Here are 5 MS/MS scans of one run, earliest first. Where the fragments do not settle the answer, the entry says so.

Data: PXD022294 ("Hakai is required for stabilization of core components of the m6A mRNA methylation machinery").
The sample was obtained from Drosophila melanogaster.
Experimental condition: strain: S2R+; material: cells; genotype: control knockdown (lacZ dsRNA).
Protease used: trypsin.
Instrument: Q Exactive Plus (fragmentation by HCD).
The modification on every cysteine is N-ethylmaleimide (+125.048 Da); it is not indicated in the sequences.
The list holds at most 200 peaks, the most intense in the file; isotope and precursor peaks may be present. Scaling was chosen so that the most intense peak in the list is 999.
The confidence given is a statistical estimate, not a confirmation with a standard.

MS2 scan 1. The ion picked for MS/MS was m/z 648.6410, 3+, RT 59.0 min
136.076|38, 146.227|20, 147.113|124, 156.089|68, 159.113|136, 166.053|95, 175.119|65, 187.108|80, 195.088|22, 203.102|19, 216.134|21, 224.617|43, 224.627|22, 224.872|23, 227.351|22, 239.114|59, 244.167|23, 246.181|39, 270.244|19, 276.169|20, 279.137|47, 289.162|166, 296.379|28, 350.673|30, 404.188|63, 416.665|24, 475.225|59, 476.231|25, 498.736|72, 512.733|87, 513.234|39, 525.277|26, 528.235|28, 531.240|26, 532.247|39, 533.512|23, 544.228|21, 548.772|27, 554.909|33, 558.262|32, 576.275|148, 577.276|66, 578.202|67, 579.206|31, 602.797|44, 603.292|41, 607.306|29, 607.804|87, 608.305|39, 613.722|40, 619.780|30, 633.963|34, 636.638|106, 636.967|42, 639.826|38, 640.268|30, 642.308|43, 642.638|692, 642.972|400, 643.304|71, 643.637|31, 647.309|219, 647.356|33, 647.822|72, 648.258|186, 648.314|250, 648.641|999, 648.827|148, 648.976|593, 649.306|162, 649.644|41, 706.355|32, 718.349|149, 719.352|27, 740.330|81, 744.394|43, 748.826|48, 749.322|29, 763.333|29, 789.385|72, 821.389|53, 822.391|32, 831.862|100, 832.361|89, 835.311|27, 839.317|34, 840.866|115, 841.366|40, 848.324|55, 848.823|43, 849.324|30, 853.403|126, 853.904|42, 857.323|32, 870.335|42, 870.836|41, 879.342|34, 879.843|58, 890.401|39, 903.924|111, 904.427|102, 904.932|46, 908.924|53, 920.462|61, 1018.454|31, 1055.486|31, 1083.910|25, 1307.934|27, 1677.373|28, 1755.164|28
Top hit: HTTERDFHVDEQ[Deamidated]TTVK
Confidence: high, 95%
Next best: nothing close
Modifications: deamidation on Q12
Precursor error: -0.5 ppm
Protein: Alpha-1-antiproteinase (SERPINA1, P34955)
Protein positions: 224-239
Organism: Bos taurus
Peak identities:
147.113  y1
203.102  internal TT
239.114  b2
246.181  y2
289.162  y5^2
512.733  b8^2
513.234  b8^2 13C
602.797  y10^2
619.780  b10^2
642.638  p-H2O^3
642.972  p-H2O^3 13C
643.304  p-H2O^3 13C2
643.637  p-H2O^3 13C3
648.641  p^3
648.976  p^3 13C
649.306  p^3 13C2
649.644  p^3 13C3
706.355  y6
740.330  b6
748.826  b12^2
749.322  b12^2 13C
821.389  y7
822.391  y7 13C
840.866  b14-H2O^2
841.366  b14-H2O^2 13C
853.403  y14^2
853.904  y14^2 13C
890.401  b15-H2O^2
903.924  y15^2
904.427  y15^2 13C
904.932  y15^2 13C2
920.462  y8

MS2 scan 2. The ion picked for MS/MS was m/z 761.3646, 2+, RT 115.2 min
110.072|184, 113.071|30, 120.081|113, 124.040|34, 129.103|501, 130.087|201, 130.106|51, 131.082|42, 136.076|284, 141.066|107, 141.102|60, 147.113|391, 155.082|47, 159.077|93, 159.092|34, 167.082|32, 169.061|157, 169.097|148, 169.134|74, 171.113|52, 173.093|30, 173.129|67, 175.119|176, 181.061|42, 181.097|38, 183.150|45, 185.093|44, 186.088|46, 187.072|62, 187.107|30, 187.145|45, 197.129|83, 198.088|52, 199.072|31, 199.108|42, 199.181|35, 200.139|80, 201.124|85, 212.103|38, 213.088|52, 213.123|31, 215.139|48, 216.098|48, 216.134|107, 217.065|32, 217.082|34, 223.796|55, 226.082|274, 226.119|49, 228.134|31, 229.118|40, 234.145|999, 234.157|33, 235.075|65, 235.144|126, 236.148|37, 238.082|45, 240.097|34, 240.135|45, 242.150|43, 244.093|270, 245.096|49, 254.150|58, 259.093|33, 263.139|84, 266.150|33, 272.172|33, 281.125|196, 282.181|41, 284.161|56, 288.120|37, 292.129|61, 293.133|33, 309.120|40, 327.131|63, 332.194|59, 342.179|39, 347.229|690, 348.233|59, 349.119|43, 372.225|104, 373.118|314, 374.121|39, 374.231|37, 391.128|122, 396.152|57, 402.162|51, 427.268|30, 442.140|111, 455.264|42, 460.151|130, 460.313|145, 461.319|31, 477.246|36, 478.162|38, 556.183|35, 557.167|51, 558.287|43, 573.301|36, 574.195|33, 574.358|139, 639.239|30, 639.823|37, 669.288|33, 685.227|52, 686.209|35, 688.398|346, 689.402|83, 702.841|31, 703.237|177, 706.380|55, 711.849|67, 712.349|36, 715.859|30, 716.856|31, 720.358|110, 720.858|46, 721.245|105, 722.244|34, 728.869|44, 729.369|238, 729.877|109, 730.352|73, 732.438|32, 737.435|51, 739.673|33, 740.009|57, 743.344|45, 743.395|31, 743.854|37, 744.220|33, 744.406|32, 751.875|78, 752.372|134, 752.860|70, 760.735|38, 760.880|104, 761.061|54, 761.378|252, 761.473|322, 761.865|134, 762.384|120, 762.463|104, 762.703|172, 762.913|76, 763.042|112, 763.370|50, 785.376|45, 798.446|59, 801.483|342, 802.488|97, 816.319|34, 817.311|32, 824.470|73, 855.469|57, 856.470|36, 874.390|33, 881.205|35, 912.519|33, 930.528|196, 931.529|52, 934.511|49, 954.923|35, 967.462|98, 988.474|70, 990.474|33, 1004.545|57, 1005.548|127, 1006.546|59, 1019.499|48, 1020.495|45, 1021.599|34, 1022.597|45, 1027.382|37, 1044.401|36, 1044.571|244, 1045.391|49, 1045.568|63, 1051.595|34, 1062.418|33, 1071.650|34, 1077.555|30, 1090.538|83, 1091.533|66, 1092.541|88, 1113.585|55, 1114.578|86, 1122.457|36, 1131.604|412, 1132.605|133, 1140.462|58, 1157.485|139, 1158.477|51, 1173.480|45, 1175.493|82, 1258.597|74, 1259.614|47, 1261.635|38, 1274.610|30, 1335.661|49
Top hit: [Acetyl]-SGGM[Oxidation]SNELNNIISK
Confidence: moderate, 75%
Next best: nothing close
Peak identities:
129.103  y1-H2O
130.087  y1-NH3
130.106  y1-H2O 13C
147.113  y1
159.077  a2
169.061  b2-H2O
173.129  internal IS-CO
187.072  b2
200.139  internal LN-CO
201.124  internal IS
216.098  a3
216.134  y2-H2O
217.065  internal M[Oxidation]S-H2O
226.082  b3-H2O
228.134  internal LN
234.145  y2
235.075  internal M[Oxidation]S
244.093  b3
245.096  b3 13C
327.131  b4-CH4SO
342.179  internal LNN
347.229  y3
348.233  y3 13C
349.119  internal M[Oxidation]SN
373.118  b4-H2O
374.121  b4-H2O 13C
391.128  b4
455.264  internal LNNI
460.151  b5-H2O
460.313  y4
461.319  y4 13C
478.162  b5
574.195  b6-H2O
574.358  y5
639.823  y11^2
688.398  y6
689.402  y6 13C
703.237  b7-H2O
721.245  b7
722.244  b7 13C
729.369  p-CH4SO^2
729.877  p-CH4SO^2 13C
801.483  y7
802.488  y7 13C
816.319  b8-H2O
817.311  b8-NH3
912.519  y8-H2O
930.528  y8
931.529  y8 13C
1044.401  b10-H2O
1044.571  y9
1045.391  b10-NH3
1045.568  y9 13C
1062.418  b10
1113.585  y10-H2O
1114.578  y10-NH3
1131.604  y10
1132.605  y10 13C
1157.485  b11-H2O
1175.493  b11
1335.661  y12

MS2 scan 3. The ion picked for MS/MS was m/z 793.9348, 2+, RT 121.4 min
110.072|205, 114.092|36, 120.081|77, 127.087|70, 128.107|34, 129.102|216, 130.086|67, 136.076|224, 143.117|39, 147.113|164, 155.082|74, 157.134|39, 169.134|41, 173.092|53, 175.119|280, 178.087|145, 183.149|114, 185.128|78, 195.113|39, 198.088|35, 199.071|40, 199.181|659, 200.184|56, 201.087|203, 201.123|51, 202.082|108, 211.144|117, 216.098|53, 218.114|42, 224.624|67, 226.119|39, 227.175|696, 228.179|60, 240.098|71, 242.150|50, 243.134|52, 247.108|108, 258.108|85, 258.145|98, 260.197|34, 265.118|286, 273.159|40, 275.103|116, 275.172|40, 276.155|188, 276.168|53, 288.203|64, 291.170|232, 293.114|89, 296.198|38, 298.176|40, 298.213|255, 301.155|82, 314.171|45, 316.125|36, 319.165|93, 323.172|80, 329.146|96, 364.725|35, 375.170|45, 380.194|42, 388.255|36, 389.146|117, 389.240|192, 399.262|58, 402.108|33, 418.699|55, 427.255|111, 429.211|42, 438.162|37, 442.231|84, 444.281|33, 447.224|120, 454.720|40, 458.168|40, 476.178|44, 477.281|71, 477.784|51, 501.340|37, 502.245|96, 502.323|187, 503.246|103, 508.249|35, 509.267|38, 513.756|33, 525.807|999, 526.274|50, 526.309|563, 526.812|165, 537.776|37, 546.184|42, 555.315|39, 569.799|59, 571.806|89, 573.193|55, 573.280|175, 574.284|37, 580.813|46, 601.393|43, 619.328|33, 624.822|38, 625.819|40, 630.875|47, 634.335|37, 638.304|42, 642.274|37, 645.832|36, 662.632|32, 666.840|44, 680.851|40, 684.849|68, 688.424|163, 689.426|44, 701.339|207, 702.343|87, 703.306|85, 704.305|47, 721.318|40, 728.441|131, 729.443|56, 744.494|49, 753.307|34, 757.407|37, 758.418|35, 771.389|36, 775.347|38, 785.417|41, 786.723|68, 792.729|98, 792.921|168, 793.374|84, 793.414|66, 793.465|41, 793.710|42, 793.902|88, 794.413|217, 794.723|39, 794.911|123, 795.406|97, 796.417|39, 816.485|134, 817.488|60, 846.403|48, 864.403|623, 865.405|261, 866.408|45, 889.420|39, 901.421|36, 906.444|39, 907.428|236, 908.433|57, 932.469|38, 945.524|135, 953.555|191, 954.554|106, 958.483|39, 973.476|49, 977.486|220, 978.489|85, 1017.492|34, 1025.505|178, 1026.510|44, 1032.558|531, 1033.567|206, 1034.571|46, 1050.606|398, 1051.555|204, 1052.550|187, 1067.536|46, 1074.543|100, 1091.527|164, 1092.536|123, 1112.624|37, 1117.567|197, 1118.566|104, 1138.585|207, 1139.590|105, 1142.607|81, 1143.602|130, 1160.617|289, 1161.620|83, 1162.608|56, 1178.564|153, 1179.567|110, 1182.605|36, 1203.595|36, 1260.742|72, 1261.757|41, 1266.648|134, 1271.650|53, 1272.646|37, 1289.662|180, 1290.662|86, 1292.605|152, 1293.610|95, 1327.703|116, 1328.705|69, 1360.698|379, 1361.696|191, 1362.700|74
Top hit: LLAEQSEQSVLLQ[Deamidated]K
Confidence: very high, 99%
Next best: nothing close
Modifications: deamidation on Q13
Precursor error: -0.8 ppm
Protein: GH01576p (msk, Q86NK4)
Protein positions: 190-203
Organism: Drosophila melanogaster
Peak identities:
129.102  y1-H2O
130.086  y1-NH3
147.113  y1
199.181  a2
200.184  a2 13C
227.175  b2
228.179  b2 13C
258.145  y2-H2O
276.155  y2
298.213  b3
314.171  internal LAE
329.146  internal AEQ
389.240  y3
399.262  a4
427.255  b4
442.231  internal LAEQ
502.323  y4
555.315  b5
571.806  y10-H2O^2
580.813  y10^2
601.393  y5
680.851  y12^2
688.424  y6
689.426  y6 13C
771.389  b7
785.417  p-NH3^2
816.485  y7
817.488  y7 13C
945.524  y8
1032.558  y9
1033.567  y9 13C
1034.571  y9 13C2
1067.536  b10-H2O
1142.607  y10-H2O
1160.617  y10
1161.620  y10 13C
1271.650  y11-H2O
1272.646  y11-H2O 13C
1289.662  y11
1290.662  y11 13C
1360.698  y12
1361.696  y12 13C
1362.700  y12 13C2

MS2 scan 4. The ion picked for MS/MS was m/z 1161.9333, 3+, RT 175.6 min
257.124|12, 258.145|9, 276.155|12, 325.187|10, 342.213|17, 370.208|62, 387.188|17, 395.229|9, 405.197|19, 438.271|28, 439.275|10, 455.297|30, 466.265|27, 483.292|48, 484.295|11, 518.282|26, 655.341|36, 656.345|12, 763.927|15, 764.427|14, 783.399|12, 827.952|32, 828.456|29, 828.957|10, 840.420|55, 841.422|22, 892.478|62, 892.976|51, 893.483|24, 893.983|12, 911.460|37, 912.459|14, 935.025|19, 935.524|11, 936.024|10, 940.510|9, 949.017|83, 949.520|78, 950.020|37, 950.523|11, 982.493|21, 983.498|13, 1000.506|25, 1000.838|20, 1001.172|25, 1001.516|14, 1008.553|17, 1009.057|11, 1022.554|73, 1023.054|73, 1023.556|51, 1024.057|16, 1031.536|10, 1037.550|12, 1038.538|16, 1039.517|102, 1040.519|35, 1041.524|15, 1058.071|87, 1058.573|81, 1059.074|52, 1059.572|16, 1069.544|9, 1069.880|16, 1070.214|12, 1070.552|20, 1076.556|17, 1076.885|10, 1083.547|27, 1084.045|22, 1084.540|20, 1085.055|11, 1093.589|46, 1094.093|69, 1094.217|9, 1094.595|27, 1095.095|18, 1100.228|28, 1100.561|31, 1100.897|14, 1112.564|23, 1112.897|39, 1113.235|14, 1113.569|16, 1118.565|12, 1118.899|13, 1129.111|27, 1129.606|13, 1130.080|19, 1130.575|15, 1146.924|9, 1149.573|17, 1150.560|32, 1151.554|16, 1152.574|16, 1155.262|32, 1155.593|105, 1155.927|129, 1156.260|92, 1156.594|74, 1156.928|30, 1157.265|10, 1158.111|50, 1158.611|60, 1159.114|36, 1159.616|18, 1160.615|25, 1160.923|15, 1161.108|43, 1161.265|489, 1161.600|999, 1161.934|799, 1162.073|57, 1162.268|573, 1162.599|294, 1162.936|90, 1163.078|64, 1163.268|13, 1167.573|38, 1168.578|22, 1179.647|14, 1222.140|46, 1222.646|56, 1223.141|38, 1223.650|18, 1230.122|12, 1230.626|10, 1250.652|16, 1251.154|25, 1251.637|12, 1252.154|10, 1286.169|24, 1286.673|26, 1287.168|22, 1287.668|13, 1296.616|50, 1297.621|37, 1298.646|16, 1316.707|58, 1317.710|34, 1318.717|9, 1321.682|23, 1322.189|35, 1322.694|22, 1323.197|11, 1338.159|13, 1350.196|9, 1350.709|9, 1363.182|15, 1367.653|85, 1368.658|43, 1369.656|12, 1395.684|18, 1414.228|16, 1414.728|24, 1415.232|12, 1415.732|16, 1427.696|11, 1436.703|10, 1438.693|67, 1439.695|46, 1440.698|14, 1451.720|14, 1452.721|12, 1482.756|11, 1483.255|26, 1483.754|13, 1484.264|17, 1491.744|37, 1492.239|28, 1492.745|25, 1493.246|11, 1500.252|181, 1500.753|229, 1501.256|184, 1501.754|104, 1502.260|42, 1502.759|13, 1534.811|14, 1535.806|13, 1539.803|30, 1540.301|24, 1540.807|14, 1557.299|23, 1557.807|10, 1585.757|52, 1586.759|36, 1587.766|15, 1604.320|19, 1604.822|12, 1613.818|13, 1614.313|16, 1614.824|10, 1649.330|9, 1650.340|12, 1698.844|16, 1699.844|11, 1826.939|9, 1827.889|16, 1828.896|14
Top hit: LAANLPLNSERHPLQELFAAEQGAAGQHLEEK with an M+2 precursor
Confidence: very high, 99%
Next best: nothing close
Modifications: none
Protein: Coatomer subunit beta' (beta'COP, O62621)
Protein positions: 825-856
Organism: Drosophila melanogaster
Peak identities:
257.124  internal AAN
258.145  y2-H2O
276.155  y2
325.187  internal NLP
342.213  a4
370.208  b4
387.188  y3-H2O
405.197  y3
438.271  internal NLPL
439.275  internal NLPL 13C
455.297  a5
466.265  b5-NH3
483.292  b5
484.295  b5 13C
518.282  y4
655.341  y5
656.345  y5 13C
763.927  b14^2
764.427  b14^2 13C
783.399  y6
827.952  b15^2
828.456  b15^2 13C
828.957  b15^2 13C2
840.420  y7
841.422  y7 13C
892.478  b16^2
892.976  b16^2 13C
893.483  b16^2 13C2
893.983  b16^2 13C3
911.460  y8
912.459  y8 13C
940.510  b17-NH3^2
949.017  b17^2
949.520  b17^2 13C
950.020  b17^2 13C2
950.523  b17^2 13C3
982.493  y9
983.498  y9 13C
1022.554  b18^2
1023.054  b18^2 13C
1023.556  b18^2 13C2
1024.057  b18^2 13C3
1039.517  y10
1040.519  y10 13C
1041.524  y10 13C2
1058.071  b19^2
1058.573  b19^2 13C
1059.074  b19^2 13C2
1059.572  b19^2 13C3
1083.547  y20^2
1084.045  y20^2 13C
1084.540  y20^2 13C2
1093.589  b20^2
1094.093  b20^2 13C
1094.595  b20^2 13C2
1095.095  b20^2 13C3
1149.573  y11-H2O
1155.262  p-H2O^3
1155.593  p-NH3^3
1155.927  p-NH3^3 13C
1156.260  p-NH3^3 13C2
1156.594  p-NH3^3 13C3
1158.111  b21^2
1158.611  b21^2 13C
1159.114  b21^2 13C2
1159.616  b21^2 13C3
1161.265  p^3
1161.600  p^3 13C
1161.934  p^3 13C2
1162.268  p^3 13C3
1167.573  y11
1168.578  y11 13C
1179.647  b11
1222.140  b22^2
1222.646  b22^2 13C
1223.141  b22^2 13C2
1223.650  b22^2 13C3
1230.122  y22^2
1230.626  y22^2 13C
1250.652  b23^2
1251.154  b23^2 13C
1286.169  b24^2
1286.673  b24^2 13C
1287.168  b24^2 13C2
1287.668  b24^2 13C3
1296.616  y12
1297.621  y12 13C
1316.707  b12
1317.710  b12 13C
1318.717  b12 13C2
1321.682  b25^2
1322.189  b25^2 13C
1322.694  b25^2 13C2
1323.197  b25^2 13C3
1338.159  y24^2
1350.196  b26^2
1350.709  b26^2 13C
1367.653  y13
1368.658  y13 13C
1369.656  y13 13C2
1414.228  b27^2
1414.728  b27^2 13C
1415.232  b27^2 13C2
1415.732  b27^2 13C3
1438.693  y14
1439.695  y14 13C
1440.698  y14 13C2
1451.720  y26^2
1482.756  b28^2
1483.255  b28^2 13C
1483.754  b28^2 13C2
1484.264  b28^2 13C3
1491.744  y27-NH3^2
1492.239  y27-NH3^2 13C
1492.745  y27-NH3^2 13C2
1493.246  y27-NH3^2 13C3
1500.252  y27^2
1500.753  y27^2 13C
1501.256  y27^2 13C2
1501.754  y27^2 13C3
1585.757  y15
1586.759  y15 13C
1587.766  y15 13C2
1613.818  y29^2
1614.313  y29^2 13C
1614.824  y29^2 13C2
1649.330  y30^2
1698.844  y16
1699.844  y16 13C
1827.889  y17
1828.896  y17 13C

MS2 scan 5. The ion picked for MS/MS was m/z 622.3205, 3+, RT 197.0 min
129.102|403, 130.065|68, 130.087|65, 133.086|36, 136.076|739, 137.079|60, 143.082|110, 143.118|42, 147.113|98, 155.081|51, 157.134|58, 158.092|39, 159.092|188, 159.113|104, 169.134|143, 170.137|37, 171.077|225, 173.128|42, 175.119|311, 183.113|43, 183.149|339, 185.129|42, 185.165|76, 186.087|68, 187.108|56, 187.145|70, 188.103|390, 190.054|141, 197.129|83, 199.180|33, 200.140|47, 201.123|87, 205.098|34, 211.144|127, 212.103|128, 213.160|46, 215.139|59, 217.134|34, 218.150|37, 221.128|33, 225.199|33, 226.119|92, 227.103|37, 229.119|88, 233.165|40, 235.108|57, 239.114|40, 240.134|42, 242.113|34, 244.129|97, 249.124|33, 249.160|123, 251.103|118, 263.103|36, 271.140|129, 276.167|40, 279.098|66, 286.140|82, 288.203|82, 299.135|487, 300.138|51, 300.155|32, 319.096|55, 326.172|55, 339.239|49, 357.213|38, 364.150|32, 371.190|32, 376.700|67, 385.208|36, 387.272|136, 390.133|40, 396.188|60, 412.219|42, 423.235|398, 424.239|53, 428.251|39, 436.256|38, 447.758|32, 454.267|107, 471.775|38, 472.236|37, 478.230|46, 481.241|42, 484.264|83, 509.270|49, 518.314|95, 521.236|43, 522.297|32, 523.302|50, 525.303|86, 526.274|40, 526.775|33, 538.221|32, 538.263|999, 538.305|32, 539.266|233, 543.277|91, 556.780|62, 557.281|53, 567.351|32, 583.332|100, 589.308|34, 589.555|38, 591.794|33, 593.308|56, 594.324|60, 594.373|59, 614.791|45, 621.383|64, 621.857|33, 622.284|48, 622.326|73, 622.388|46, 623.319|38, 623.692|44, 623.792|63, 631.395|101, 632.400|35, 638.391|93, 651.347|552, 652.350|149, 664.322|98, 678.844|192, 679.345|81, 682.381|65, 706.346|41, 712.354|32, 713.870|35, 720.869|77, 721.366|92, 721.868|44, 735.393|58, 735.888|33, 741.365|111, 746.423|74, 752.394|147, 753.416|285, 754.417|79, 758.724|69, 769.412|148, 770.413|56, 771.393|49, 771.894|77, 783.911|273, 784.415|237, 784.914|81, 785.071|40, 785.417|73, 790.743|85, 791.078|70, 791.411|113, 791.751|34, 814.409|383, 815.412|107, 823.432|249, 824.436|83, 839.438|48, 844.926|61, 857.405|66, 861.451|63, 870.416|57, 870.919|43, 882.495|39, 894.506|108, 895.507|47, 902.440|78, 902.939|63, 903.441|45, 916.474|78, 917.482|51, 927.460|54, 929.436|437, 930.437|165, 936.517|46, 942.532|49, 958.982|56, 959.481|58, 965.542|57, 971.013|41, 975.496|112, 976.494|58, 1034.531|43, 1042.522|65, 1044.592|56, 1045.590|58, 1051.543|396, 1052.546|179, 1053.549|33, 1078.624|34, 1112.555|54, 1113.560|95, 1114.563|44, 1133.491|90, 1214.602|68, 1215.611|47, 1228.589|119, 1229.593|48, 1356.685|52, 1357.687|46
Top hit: [Delta:H(2)C(2)]-SGQPIKDALDYIDFTR
Confidence: moderate, 80%
Next best: nothing close
Peak identities:
136.076  Y immonium
137.079  Y immonium 13C
143.082  a2
157.134  internal AL-CO
158.092  y1-NH3
171.077  b2
175.119  y1
183.149  internal PI-CO
185.129  internal AL
186.087  internal GQ
201.123  internal LD-CO
211.144  internal PI
221.128  internal FT-CO
226.119  internal QP
229.119  internal LD
235.108  internal DF-CO
244.129  internal KD
249.124  internal FT
251.103  internal DY-CO
263.103  internal DF
271.140  a3
276.167  y2
279.098  internal DY
299.135  b3
300.138  b3 13C
300.155  internal DAL
339.239  internal PIK
357.213  internal IKD
364.150  internal DFT
376.700  b7^2
396.188  b4
412.219  b8^2
423.235  y3
424.239  y3 13C
428.251  internal IKDA
454.267  internal PIKD
509.270  b5
521.236  y4-NH3
525.303  internal PIKDA
526.274  b10^2
526.775  b10^2 13C
538.263  y4
539.266  y4 13C
614.791  y10^2
638.391  internal PIKDAL
651.347  y5
652.350  y5 13C
678.844  y11^2
679.345  y11^2 13C
735.393  y12^2
752.394  b7
783.911  y13^2
784.415  y13^2 13C
784.914  y13^2 13C2
785.417  y13^2 13C3
814.409  y6
815.412  y6 13C
823.432  b8
824.436  b8 13C
929.436  y7
930.437  y7 13C
936.517  b9
1042.522  y8
1051.543  b10
1052.546  b10 13C
1053.549  b10 13C2
1113.560  y9
1114.563  y9 13C
1214.602  b11
1215.611  b11 13C
1228.589  y10
1229.593  y10 13C
1356.685  y11
1357.687  y11 13C